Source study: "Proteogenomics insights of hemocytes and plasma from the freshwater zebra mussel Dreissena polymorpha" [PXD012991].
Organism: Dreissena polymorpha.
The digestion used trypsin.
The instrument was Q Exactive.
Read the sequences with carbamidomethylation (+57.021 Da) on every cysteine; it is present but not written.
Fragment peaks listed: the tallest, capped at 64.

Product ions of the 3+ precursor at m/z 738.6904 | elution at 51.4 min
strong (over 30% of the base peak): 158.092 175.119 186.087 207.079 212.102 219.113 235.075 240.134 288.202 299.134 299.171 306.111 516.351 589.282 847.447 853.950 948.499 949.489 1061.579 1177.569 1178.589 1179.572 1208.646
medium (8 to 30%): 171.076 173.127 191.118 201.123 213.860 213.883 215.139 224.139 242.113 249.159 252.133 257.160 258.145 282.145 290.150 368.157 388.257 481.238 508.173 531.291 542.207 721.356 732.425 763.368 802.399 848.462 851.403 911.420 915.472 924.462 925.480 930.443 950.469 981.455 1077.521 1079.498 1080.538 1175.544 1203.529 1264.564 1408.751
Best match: M(ox)SASDPNSSIFLTDTDKQIK, probability 0.98
Calculated monoisotopic mass: 2213.0522 Da; Precursor error: -1.3 ppm; Protein: Tryptophan--tRNA ligase, cytoplasmic (DPMN_097311, A0A9D4R5M3); Location: 289-308; Species: Dreissena polymorpha; Observed mass: 2213.049 Da; Order not shown by the fragments: M1-S2, S4-D5, P6-S8, S9-I10, T15-D16, Q18-K20
Matched peaks: {"388.257": "y3", "516.351": "y4", "732.425": "y6", "847.447": "y7", "948.499": "y8", "1061.579": "y9", "531.291": "y9(2+)", "1208.646": "y10", "1408.751": "y12", "853.950": "y15(2+)", "235.075": "b2", "306.111": "b3", "508.173": "b5", "171.076": "b2-CH4SO", "242.113": "b3-CH4SO", "207.079": "a2", "299.134": "internal-PNS"}